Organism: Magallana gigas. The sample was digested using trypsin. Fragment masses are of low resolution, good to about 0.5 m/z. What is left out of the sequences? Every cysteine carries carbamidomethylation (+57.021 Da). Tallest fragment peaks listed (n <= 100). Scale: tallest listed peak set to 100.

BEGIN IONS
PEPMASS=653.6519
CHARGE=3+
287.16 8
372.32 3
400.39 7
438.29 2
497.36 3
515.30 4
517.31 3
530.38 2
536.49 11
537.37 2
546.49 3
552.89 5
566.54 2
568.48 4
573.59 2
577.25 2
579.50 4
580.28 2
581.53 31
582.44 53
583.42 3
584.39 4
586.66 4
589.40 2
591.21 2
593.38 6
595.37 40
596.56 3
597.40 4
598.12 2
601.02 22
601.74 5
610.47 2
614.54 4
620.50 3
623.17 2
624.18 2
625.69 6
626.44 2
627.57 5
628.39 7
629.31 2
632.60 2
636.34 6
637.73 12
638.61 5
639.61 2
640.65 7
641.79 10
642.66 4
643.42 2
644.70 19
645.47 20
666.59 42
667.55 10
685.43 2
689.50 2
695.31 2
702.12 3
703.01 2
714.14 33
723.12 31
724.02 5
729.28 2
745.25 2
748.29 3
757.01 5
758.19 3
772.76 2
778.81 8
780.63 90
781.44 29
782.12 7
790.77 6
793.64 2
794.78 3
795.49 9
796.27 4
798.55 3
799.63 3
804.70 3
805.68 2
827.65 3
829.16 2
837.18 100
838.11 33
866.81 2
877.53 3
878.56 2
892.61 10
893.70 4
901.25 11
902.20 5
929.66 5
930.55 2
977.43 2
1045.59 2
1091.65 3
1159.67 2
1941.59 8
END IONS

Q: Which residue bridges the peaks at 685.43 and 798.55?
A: Between the peaks lies a gap of 113.12, matching leucine or isoleucine (L/I), for which the residue mass is 113.08.

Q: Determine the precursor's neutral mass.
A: With 1.00728 as the proton mass, (m/z − 1.00728) × 3 = 1957.934 Da.

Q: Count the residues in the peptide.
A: 19 residues long.

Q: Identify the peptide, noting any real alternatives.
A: TGQIDLGIGAGVESMSMHR (confidence 99%)

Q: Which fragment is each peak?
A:
837.18  y16(2+)
780.63  y15(2+)
666.59  y13(2+)
714.14  y14-18(2+)
581.53  y11(2+)
723.12  y14(2+)
601.02  y17(3+)
637.73  y12(2+)
901.25  y17(2+)
287.16  b3
628.39  b6
929.66  y18(2+)
515.30  b5
517.31  y9(2+)
748.29  y6
877.53  y7
798.55  b8
530.38  y4
629.31  b6+i
685.43  b7
878.56  y7+i

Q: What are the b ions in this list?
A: b3, b5, b6, b7 and b8.

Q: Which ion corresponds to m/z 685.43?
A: What appears at m/z 685.43 is b7, namely the first 7 residues (TGQIDLG), charge 1+.

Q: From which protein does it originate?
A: 3-ketoacyl-CoA thiolase B, peroxisomal (A0A8W8MCJ4), residues 140 to 158; it is shared, with other genes numbering 2.